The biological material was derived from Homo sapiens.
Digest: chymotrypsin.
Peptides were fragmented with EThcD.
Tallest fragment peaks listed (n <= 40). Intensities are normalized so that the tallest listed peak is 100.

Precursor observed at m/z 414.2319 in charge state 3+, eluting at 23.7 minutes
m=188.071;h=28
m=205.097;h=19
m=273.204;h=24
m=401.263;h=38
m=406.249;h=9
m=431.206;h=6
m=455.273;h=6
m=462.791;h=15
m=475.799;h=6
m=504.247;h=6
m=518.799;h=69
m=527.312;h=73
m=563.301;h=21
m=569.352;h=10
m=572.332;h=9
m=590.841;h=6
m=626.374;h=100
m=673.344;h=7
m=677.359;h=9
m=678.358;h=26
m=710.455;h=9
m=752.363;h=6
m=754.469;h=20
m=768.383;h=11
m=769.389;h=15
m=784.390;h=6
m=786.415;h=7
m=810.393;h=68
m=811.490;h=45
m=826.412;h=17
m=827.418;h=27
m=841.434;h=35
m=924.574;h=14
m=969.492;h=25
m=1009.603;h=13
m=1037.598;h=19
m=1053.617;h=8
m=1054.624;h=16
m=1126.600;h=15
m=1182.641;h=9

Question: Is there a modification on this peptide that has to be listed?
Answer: None to report.

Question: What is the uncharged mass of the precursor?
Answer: The calculation (m/z − 1.00728) × 3 returns 1239.674 Da.

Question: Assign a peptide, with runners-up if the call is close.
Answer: VRQAPGKGLEW - 99%

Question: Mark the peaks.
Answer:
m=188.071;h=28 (n/a)
m=205.097;h=19 (y1)
m=273.204;h=24 (c2)
m=401.263;h=38 (c3)
m=406.249;h=9 (c8 2+)
m=431.206;h=6 (z3)
m=455.273;h=6 (b4)
m=462.791;h=15 (c9 2+)
m=475.799;h=6 (n/a)
m=504.247;h=6 (y4)
m=518.799;h=69 (b10 2+)
m=527.312;h=73 (c10 2+)
m=563.301;h=21 (z10 2+)
m=569.352;h=10 (c5)
m=572.332;h=9 (n/a)
m=590.841;h=6 (n/a)
m=626.374;h=100 (c6)
m=673.344;h=7 (z6)
m=677.359;h=9 (n/a)
m=678.358;h=26 (n/a)
m=710.455;h=9 (n/a)
m=752.363;h=6 (n/a)
m=754.469;h=20 (c7)
m=768.383;h=11 (n/a)
m=769.389;h=15 (y7-NH3)
m=784.390;h=6 (n/a)
m=786.415;h=7 (y7)
m=810.393;h=68 (n/a)
m=811.490;h=45 (c8)
m=826.412;h=17 (n/a)
m=827.418;h=27 (n/a)
m=841.434;h=35 (z8)
m=924.574;h=14 (c9)
m=969.492;h=25 (z9)
m=1009.603;h=13 (n/a)
m=1037.598;h=19 (n/a)
m=1053.617;h=8 (c10)
m=1054.624;h=16 (n/a)
m=1126.600;h=15 (z10+H)
m=1182.641;h=9 (n/a)

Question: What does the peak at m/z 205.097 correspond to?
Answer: For m/z 205.097, the assignment is y1: the last residue (W), charge 1+.

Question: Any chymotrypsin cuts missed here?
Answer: missed=1; after L9.